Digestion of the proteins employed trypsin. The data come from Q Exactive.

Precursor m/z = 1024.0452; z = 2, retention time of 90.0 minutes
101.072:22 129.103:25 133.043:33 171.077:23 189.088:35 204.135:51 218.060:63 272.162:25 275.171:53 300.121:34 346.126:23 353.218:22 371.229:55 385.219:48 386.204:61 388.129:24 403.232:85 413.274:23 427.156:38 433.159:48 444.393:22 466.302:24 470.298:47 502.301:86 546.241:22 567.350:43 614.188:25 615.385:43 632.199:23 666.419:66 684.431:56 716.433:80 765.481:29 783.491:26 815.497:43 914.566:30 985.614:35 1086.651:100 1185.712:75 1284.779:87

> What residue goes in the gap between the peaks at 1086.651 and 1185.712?
Observed 99.061, residue mass 99.068, matched to valine (V).

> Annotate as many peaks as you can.
204.135: y2
275.171: y3
403.232: y4
502.301: y5
615.385: y6
716.433: y7
815.497: y8
914.566: y9
985.614: y10
1086.651: y11
1185.712: y12
1284.779: y13
218.060: b2
129.103: y1-18
385.219: y4-18
386.204: y4-17
388.129: b4-18
632.199: b6-18
171.077: int ST-18
189.088: int ST
272.162: int VTA
346.126: int TED
371.229: int VVTA
413.274: int IVVT
433.159: int STED
101.072: imm. Q
133.043: imm. C(cam)

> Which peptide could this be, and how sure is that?
GC(cam)STEDIVVTAVVTLVQAGK
P(correct): 99%

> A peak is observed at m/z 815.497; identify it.
The ion y8 accounts for m/z 815.497: the last 8 residues (VTLVQAGK), charge 1+.